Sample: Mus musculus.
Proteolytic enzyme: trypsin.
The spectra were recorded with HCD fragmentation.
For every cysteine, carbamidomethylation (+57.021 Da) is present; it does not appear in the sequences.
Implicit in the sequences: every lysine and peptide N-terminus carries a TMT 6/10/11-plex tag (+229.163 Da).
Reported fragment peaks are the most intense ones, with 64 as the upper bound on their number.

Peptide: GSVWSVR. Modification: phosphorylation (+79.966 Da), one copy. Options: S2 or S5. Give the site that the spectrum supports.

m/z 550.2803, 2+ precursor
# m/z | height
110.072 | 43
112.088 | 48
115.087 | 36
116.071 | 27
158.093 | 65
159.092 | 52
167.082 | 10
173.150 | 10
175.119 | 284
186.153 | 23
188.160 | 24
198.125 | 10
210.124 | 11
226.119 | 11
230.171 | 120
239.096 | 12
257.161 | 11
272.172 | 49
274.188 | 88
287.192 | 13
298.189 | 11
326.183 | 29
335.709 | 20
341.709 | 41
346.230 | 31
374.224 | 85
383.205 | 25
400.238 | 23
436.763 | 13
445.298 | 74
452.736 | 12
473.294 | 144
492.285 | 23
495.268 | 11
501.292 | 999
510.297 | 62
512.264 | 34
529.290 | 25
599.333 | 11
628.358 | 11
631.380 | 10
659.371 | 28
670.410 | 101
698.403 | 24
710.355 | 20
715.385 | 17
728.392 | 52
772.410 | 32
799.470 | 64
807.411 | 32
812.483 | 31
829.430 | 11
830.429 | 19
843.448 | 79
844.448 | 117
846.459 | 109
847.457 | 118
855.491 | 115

So it is S5: GSVWS(ph)VR. Ion(s) b2 at 374.224, b3 at 473.294 and b4 at 659.371: match for S5, no match for S2.

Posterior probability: 99%
Annotated peaks: 112.088 -> imm(R-17) | 158.093 -> y1-17 | 159.092 -> imm(W) | 175.119 -> y1 | 230.171 -> cleaved tag | 257.161 -> y2-17 | 274.188 -> y2 | 287.192 -> b1 | 346.230 -> a2 | 374.224 -> b2 | 445.298 -> a3 | 473.294 -> b3 | 501.292 -> prec-98^2 | 529.290 -> y4-98 | 628.358 -> y5-98 | 631.380 -> a4 | 659.371 -> b4 | 715.385 -> y6-98 | 728.392 -> b5-98